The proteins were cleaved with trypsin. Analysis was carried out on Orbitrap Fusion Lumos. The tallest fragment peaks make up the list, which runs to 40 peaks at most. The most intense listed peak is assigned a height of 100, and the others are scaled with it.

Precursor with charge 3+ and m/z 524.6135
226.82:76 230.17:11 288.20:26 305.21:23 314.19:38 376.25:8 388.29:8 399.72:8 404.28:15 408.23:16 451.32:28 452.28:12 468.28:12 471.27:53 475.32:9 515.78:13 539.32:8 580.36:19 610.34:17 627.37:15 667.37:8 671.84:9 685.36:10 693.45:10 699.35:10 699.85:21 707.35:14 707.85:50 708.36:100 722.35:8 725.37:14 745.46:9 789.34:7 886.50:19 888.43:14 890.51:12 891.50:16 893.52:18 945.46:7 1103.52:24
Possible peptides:
- [TMTpro]-FSQYDRPQAR - 0.99
Modified residues: a TMTpro tag on the N-terminus; Explained intensity: 29%; Backbone bonds with an ion: 5 of 9; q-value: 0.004; Measured neutral mass: 1570.819 Da; Cleavage: one end was not made by the enzyme; Order not fixed by the main ion series: Y4-D5, P7-R10
Fragment ions:
226.82 76 unknown
230.17 11 unknown
288.20 26 unknown
305.21 23 intact tag
314.19 38 y5++
376.25 8 unknown
388.29 8 unknown
399.72 8 unknown
404.28 15 unknown
408.23 16 unknown
451.32 28 unknown
452.28 12 b1
468.28 12 unknown
471.27 53 y4
475.32 9 unknown
515.78 13 unknown
539.32 8 b2
580.36 19 unknown
610.34 17 y5-NH3
627.37 15 y5
667.37 8 b3
671.84 9 unknown
685.36 10 unknown
693.45 10 unknown
699.35 10 unknown
699.85 21 unknown
707.35 14 unknown
707.85 50 unknown
708.36 100 unknown
722.35 8 unknown
725.37 14 y6-NH3
745.46 9 unknown
789.34 7 unknown
886.50 19 unknown
888.43 14 y7-NH3
890.51 12 unknown
891.50 16 unknown
893.52 18 unknown
945.46 7 b5
1103.52 24 y9-NH3